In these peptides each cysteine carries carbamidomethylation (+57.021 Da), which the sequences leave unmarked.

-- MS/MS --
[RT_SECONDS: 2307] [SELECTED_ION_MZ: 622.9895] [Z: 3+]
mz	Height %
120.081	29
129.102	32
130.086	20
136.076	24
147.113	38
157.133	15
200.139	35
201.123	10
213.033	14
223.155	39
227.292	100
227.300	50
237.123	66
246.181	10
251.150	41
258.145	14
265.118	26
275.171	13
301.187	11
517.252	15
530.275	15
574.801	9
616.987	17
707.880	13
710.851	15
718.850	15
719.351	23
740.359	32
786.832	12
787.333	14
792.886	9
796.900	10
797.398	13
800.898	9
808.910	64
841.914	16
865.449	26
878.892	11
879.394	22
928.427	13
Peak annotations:
808.910  y13^2
251.150  b2
223.155  a2
147.113  y1
740.359  b12^2
129.102  y1-18
865.449  y14^2
130.086  y1-17
616.987  parent-18^3
530.275  y8^2
258.145  y2-17
275.171  y2
797.398  b13^2 iso1
707.880  y11^2
796.900  b13^2
Proposed sequence: HLSDIIEEREQELQK
Match confidence: 0.99
Modified residues: none | Formula: C79H131N23O29 | Calculated monoisotopic mass: 1865.9483 Da | Share of listed intensity explained: 40% | Bond coverage: 7 of 14 | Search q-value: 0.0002 | Protein: Spectrin alpha chain, erythrocytic 1 (SPTA1, P02549) | Position in protein: 2133-2147 | Taxon: Homo sapiens | Precursor neutral mass: 1865.947 Da

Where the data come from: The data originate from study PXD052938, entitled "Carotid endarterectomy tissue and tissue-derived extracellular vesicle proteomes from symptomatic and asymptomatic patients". Organism of origin: Homo sapiens. Carotid endarterectomy specimens from symptomatic and asymptomatic patients were dissected into the maximally diseased plaque zone and adjacent marginal zones. Extracellular vesicles were isolated from each region and profiled by label-free proteomics alongside a subset of intact tissues. The aim is to see how the plaque vesicle proteome differs by symptom status and tissue region. Protease used: trypsin. Mass spectrometer Orbitrap Exploris 480, fragmentation HCD.